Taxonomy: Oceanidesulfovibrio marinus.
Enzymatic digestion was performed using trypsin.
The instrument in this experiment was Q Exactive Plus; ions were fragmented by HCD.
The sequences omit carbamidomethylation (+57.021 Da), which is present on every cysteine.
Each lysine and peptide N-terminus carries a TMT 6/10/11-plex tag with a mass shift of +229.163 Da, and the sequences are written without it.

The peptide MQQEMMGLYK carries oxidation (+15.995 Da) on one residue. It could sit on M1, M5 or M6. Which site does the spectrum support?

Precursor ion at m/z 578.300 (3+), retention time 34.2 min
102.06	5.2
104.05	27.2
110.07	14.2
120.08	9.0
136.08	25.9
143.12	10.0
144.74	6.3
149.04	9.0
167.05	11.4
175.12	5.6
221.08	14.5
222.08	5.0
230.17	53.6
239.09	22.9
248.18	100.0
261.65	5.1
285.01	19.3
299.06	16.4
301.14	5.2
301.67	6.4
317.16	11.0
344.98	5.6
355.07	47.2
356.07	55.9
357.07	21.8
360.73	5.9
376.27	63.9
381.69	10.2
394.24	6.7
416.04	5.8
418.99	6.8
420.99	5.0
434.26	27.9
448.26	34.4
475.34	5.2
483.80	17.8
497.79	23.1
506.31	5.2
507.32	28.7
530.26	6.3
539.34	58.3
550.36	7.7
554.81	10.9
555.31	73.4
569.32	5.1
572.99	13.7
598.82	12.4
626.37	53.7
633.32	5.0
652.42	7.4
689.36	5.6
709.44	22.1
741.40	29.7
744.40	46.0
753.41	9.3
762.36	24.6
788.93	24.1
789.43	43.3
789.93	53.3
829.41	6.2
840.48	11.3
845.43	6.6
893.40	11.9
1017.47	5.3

Assigned site M1: M(+15.99)QQEMMGLYK. b3 at 633.32 and b4 at 762.36 can be matched with the modification on M1, but not with it on M5. b4 at 762.36, y5 at 840.48 and b5 at 893.40 can be explained by M1 but not by M6.

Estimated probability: 99%
Peak assignments: imm. E 102.06; imm. M 104.05; imm. Y 136.08; tag ion 230.17; y1 376.27; y2 539.34; b3-CH4SO 569.32; b3 633.32; y3 652.42; y4 709.44; b4 762.36; y5 840.48; b5 893.40; b7-CH4SO 1017.47